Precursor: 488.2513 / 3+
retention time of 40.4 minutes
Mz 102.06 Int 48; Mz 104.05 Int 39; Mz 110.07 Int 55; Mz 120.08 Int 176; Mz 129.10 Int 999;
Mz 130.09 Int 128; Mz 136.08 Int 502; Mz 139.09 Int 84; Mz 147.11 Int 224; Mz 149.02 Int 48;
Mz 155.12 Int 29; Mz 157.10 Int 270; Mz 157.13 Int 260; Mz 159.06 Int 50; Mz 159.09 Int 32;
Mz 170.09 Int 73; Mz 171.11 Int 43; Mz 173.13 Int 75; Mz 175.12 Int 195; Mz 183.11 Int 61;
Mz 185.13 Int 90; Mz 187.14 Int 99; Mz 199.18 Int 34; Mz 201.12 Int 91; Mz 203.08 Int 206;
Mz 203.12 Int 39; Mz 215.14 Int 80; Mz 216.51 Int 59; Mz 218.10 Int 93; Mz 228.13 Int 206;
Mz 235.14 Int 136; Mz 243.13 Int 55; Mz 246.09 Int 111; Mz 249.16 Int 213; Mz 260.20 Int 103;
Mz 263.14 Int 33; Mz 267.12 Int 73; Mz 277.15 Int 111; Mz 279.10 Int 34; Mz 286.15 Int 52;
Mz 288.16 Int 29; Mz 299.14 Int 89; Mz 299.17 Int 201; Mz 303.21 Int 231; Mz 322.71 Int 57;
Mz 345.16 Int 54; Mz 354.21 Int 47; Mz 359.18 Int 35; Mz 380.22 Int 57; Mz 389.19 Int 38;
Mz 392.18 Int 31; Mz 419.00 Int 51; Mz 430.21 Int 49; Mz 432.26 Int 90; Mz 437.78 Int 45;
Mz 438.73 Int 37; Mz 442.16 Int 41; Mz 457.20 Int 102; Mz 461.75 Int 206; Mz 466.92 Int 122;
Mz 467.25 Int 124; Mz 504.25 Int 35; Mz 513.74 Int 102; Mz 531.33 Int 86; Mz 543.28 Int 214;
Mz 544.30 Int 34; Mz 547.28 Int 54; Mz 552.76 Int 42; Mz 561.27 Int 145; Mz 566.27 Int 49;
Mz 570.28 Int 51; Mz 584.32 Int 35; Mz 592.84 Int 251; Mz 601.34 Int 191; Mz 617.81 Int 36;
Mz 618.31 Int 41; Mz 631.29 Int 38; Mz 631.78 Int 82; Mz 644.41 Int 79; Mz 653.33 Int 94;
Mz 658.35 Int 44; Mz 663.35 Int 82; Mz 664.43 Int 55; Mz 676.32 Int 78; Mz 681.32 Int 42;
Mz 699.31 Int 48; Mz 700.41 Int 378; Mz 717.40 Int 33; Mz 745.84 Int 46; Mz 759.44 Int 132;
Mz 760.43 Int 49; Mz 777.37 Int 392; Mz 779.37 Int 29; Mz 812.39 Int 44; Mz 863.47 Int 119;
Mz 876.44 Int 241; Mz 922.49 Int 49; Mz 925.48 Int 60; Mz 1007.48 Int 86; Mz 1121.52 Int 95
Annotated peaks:
m/z 175.12: y1 +R
m/z 303.21: y2 +K
m/z 547.28: y4 +ED
m/z 676.32: y5 +E
m/z 777.37: y6 +T
m/z 389.19: y6²⁺
m/z 876.44: y7 +V
m/z 438.73: y7²⁺
m/z 1007.48: y8 +M
m/z 504.25: y8²⁺
m/z 1121.52: y9 +N
m/z 561.27: y9²⁺
m/z 617.81: y10²⁺ +I
m/z 653.33: y11²⁺ +A
m/z 157.10: b2 +GV
m/z 228.13: b3 +A
m/z 430.21: y7-NH3²⁺
m/z 552.76: y9-NH3²⁺
m/z 139.09: b2-H2O
m/z 129.10: a2
m/z 299.17: internal AIN
m/z 345.16: internal NMV
m/z 359.18: internal INM
m/z 102.06: E immonium
m/z 104.05: M immonium
m/z 618.31: y10²⁺ M+1
Peptide matches:
* GVAINMVTEEDKR at M+1, probable
Calculated monoisotopic mass: 1460.7293 Da; Matched intensity: 35%; Cleavages seen: 10 of 12; Residues whose order the peaks leave open: G1-V2, E10-D11

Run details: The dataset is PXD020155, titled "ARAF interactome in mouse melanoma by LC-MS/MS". The biological source of the sample is Mus musculus. Sample details: strain: NRAS-mutated mouse melanoma cells; material: cultured melanoma cells; medium: HAM F-12 with 10% fetal bovine serum; extract: anti-ARAF immunoprecipitation, on-bead tryptic digest. Protease: trypsin. Instrument = Q Exactive HF-X; fragmentation = HCD.